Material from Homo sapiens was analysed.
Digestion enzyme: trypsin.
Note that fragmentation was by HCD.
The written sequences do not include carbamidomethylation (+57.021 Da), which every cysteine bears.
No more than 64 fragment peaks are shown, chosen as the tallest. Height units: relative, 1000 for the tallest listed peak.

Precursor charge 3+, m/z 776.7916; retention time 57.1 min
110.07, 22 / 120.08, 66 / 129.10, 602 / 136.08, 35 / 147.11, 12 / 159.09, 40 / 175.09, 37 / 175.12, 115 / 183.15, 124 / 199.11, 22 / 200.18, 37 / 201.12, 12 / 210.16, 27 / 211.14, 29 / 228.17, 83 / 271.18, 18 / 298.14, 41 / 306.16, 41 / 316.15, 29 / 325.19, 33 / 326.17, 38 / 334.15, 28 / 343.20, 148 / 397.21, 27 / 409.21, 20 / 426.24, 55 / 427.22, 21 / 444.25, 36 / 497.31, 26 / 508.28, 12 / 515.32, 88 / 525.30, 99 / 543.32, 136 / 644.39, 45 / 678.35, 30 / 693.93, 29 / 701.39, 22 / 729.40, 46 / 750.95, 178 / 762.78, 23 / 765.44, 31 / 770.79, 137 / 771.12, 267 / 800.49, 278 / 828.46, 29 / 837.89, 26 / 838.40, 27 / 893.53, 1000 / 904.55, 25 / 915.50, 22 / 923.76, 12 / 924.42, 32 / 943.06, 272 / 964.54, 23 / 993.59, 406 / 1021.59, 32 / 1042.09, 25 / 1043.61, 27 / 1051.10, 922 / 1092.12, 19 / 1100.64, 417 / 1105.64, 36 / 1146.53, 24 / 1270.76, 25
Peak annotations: [(175.12, "y1 +R"), (644.39, "y12++"), (693.93, "y13++ +V"), (750.95, "y14++ +N"), (800.49, "y15++ +V"), (893.53, "y16++ +W"), (943.06, "y17++ +V"), (993.59, "y18++ +T"), (1051.10, "y19++ +D"), (1100.64, "y20++ +V"), (228.17, "b2 +KV"), (343.20, "b3 +D"), (444.25, "b4 +T"), (543.32, "b5 +V"), (729.40, "b6 +W"), (828.46, "b7 +V"), (964.54, "b18++"), (271.18, "y2-NH3"), (1270.76, "y12-NH3"), (1042.09, "y19-H2O++"), (1092.12, "y20-NH3++"), (210.16, "b2-H2O"), (211.14, "b2-NH3"), (325.19, "b3-H2O"), (326.17, "b3-NH3"), (426.24, "b4-H2O"), (427.22, "b4-NH3"), (525.30, "b5-H2O"), (200.18, "a2"), (515.32, "a5"), (770.79, "prec-H2O+++"), (771.12, "prec-NH3+++"), (201.12, "int. TV"), (298.14, "int. VDT-H2O"), (316.15, "int. VDT"), (136.08, "imm Y"), (159.09, "imm W")]
Putative peptide: KVDTVWVNVGGLRAAVYVLIR, very high
Molecular formula: C108H178N30O27 | Calculated monoisotopic mass: 2327.3478 Da | Precursor error: +2.2 ppm | Matched intensity: 79% | From protein: tRNA (guanine(6)-N(2))-methyltransferase THUMP3 (THUMPD3, Q9BV44) | Observed mass: 2327.353 Da | Order not shown by the fragments: G10-V18